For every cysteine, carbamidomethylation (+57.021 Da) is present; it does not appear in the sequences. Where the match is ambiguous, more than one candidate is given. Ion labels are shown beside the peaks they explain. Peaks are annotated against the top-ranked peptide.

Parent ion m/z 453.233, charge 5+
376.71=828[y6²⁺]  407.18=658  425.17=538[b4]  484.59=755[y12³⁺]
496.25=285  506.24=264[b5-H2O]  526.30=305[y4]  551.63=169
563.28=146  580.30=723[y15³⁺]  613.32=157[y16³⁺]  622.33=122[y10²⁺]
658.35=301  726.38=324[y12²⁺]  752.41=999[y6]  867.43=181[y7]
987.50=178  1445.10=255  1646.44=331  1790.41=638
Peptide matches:
#1 HDATVSTVHAFTKDPEHITR (prob. 90%)
Mods: none | Monoisotopic mass: 2261.1189 Da | Matched intensity: 64% | Backbone bonds with an ion: 7 of 19 | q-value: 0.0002

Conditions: Biological source: Arabidopsis thaliana. Recorded for this sample: material: rosette leaf, StrepTactin affinity eluate. Proteolysis was carried out with trypsin. Instrument for these spectra: Q Exactive.